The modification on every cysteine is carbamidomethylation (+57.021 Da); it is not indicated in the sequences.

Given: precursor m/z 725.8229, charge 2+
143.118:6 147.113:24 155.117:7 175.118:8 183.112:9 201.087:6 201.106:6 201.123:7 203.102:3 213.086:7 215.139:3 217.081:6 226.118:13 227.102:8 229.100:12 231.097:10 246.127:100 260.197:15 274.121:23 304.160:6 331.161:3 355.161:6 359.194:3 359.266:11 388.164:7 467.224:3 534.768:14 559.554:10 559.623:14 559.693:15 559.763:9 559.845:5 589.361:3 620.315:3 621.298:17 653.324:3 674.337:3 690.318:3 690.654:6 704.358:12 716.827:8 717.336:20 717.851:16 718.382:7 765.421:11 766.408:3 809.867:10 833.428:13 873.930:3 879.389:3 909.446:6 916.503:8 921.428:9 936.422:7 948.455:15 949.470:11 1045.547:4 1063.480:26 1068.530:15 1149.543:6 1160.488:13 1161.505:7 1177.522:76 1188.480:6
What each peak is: 147.11 -> y1 | 260.20 -> y2 | 359.27 -> y3 | 589.36 -> y5 | 833.43 -> y7 | 948.46 -> y8 | 1063.48 -> y9 | 1177.52 -> y10 | 274.12 -> b2 | 388.16 -> b3 | 1160.49 -> y10-NH3 | 246.13 -> a2 | 716.83 -> precursor-H2O(2+) | 203.10 -> ET-CO internal | 213.09 -> ET-H2O internal | 231.10 -> ET internal
Sequences that fit: {"CLNDDDETEVLK": "confident, 99%"}
Precursor error: +1.3 ppm
From protein: X-ray repair cross-complementing protein 5 (XRCC5, P13010)
Residues: 296-307
Order not shown by the fragments: C1-L2, D6-E7, T8-E9

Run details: This sample is of Homo sapiens origin. Experimental condition: strain: NB4; material: cells; medium: RPMI-1640; method: label-free nanoLC-MS/MS, Q Exactive, Top10 HCD. Ions fragmented via HCD.